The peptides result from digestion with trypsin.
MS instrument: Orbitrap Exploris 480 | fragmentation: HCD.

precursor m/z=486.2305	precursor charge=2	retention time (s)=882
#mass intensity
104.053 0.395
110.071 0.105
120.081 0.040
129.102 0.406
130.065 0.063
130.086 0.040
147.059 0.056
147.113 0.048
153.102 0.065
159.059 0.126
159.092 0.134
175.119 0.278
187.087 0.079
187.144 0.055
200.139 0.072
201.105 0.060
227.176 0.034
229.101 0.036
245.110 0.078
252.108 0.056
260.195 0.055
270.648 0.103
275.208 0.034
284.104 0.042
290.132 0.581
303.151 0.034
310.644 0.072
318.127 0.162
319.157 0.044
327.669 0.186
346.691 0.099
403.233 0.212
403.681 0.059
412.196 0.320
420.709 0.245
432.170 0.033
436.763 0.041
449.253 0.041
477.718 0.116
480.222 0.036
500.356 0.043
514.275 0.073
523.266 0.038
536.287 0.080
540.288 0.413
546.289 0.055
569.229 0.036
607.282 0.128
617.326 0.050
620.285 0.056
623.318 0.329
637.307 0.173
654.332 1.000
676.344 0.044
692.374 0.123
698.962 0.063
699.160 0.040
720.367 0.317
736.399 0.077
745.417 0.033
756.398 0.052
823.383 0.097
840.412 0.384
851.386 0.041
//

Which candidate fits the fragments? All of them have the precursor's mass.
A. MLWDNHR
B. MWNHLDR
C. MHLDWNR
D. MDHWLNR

B fits best.

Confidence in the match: 99%
Ions assigned: 175.119: y1, 403.233: y3, 540.288: y4, 270.648: y4^2, 654.332: y5, 327.669: y5^2, 840.412: y6, 420.709: y6^2, 318.127: b2, 432.170: b3, 569.229: b4, 523.266: y4-NH3, 637.307: y5-NH3, 319.157: y5-NH3^2, 823.383: y6-NH3, 412.196: y6-NH3^2, 290.132: a2, 477.718: p-NH3^2, 252.108: int. NH, 480.222: int. NHLD, 104.053: M immonium, 110.071: H immonium, 159.092: W immonium